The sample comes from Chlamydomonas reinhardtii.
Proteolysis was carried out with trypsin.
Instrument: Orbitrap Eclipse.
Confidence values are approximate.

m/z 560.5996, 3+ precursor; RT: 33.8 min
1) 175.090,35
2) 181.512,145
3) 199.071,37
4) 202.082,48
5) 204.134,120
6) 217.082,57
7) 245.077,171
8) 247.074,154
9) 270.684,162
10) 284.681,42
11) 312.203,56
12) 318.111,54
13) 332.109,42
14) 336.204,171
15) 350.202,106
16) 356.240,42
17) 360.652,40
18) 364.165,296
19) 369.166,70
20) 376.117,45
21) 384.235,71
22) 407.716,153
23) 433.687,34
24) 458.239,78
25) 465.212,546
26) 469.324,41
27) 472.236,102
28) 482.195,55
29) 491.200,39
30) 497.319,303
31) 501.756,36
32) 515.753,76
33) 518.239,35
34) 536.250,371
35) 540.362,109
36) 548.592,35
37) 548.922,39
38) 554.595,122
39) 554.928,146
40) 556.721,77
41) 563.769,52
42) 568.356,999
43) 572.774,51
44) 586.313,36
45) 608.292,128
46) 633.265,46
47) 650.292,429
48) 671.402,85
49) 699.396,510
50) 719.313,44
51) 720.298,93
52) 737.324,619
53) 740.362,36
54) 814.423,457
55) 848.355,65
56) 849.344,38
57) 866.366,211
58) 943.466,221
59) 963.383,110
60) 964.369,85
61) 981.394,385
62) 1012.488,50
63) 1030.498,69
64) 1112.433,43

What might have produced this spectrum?
GRGILAMDESNATC(+57.02)GK - 0.99

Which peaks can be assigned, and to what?
- int. ES-H2O, 199.071
- int. SN, 202.082
- y2, 204.134
- int. ES, 217.082
- int. DE, 245.077
- int. MD, 247.074
- b6^2, 284.681
- int. AMD, 318.111
- int. DES, 332.109
- b7^2, 350.202
- a4, 356.240
- y7-NH3^2, 360.652
- y3, 364.165
- y7^2, 369.166
- int. MDE, 376.117
- b4, 384.235
- b8^2, 407.716
- y8^2, 433.687
- y4, 465.212
- a5, 469.324
- b9^2, 472.236
- y9-H2O^2, 482.195
- y9^2, 491.200
- b5, 497.319
- b10^2, 515.753
- y5-H2O, 518.239
- y5, 536.250
- a6, 540.362
- precursor-H2O^3, 554.595
- precursor-NH3^3, 554.928
- y10^2, 556.721
- b11-H2O^2, 563.769
- b6, 568.356
- b11^2, 572.774
- b12^2, 608.292
- y6-NH3, 633.265
- y6, 650.292
- a7, 671.402
- b7, 699.396
- y7-H2O, 719.313
- y7-NH3, 720.298
- y7, 737.324
- b8, 814.423
- y8-H2O, 848.355
- y8-NH3, 849.344
- y8, 866.366
- b9, 943.466
- y9-H2O, 963.383
- y9-NH3, 964.369
- y9, 981.394
- b10-H2O, 1012.488
- b10, 1030.498
- y10, 1112.433

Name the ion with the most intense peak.
The ion b6 accounts for m/z 568.356: the first 6 residues (GRGILA), charge 1+.